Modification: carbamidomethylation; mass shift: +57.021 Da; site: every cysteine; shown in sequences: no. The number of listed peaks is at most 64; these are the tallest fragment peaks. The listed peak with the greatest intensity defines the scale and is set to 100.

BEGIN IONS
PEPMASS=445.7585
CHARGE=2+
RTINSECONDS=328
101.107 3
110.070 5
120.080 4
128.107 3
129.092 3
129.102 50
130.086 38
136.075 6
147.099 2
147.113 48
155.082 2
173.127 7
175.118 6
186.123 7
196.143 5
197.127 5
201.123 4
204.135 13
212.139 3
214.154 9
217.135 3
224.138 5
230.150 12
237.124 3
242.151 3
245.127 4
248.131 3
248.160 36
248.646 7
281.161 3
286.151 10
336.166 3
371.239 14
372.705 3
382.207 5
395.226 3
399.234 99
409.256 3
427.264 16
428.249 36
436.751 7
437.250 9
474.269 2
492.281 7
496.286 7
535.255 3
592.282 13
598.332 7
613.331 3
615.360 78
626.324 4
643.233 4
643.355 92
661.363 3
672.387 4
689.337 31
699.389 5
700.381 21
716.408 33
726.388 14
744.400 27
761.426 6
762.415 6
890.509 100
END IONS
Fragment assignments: 147.11 [y1], 248.16 [y2], 395.23 [y3], 492.28 [y4], 286.15 [b2], 399.23 [b3], 496.29 [b4], 248.65 [b4(2+)], 643.36 [b5], 744.40 [b6], 372.71 [b6(2+)], 129.10 [y1-H2O], 130.09 [y1-NH3], 230.15 [y2-H2O], 474.27 [y4-H2O], 382.21 [b3-NH3], 626.32 [b5-NH3], 726.39 [b6-H2O], 371.24 [a3], 615.36 [a5], 716.41 [a6], 436.75 [p-H2O(2+)], 437.25 [p-NH3(2+)], 890.51 [p], 217.14 [int. PF-CO], 245.13 [int. PF], 101.11 [imm(K)], 120.08 [imm(F)]
Candidates:
#1 RELPFTK (very strong)
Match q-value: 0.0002
Neutral mass: 889.502 Da
Order not shown by the fragments: R1-E2

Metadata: Digestion protease: trypsin. Run on Orbitrap Fusion Lumos.